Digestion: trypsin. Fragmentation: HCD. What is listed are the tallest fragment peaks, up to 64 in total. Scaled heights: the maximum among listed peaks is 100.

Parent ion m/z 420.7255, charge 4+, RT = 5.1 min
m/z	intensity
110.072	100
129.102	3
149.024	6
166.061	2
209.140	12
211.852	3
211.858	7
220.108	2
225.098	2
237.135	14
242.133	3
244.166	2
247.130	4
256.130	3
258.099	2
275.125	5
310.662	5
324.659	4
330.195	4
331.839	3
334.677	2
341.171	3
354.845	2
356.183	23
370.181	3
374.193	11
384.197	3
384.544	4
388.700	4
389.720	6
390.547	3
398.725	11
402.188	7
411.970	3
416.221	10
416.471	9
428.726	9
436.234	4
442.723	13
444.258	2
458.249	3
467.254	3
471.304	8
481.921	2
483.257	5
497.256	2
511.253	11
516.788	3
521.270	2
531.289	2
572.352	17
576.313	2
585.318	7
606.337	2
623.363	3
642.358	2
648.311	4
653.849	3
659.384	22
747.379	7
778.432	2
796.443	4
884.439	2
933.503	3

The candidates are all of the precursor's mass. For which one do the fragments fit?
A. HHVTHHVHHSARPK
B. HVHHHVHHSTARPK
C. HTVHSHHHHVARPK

B (HVHHHVHHSTARPK).

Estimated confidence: 99%
Identified fragments: 110.072 = Imm-H, 129.102 = y(1)-18, 209.140 = a(2), 225.098 = int HS, 237.135 = b(2), 244.166 = y(2), 247.130 = int HH-28, 256.130 = b(4)^2, 275.125 = int HH, 324.659 = b(5)^2, 330.195 = y(6)^2, 341.171 = b(8)^3, 356.183 = b(3)-18, 370.181 = b(9)^3, 374.193 = b(3), 389.720 = y(7)-18^2, 390.547 = y(10)^3, 398.725 = y(7)^2, 416.221 = precursor-18^4, 416.471 = precursor-17^4, 436.234 = y(11)^3, 442.723 = b(7)^2, 458.249 = y(8)-18^2, 467.254 = y(8)^2, 471.304 = y(4), 481.921 = y(12)^3, 483.257 = a(4), 511.253 = b(4), 516.788 = y(9)^2, 572.352 = y(5), 576.313 = y(10)-18^2, 585.318 = y(10)^2, 642.358 = y(6)-17, 648.311 = b(5), 653.849 = y(11)^2, 659.384 = y(6), 747.379 = b(6), 778.432 = y(7)-18, 796.443 = y(7), 884.439 = b(7), 933.503 = y(8)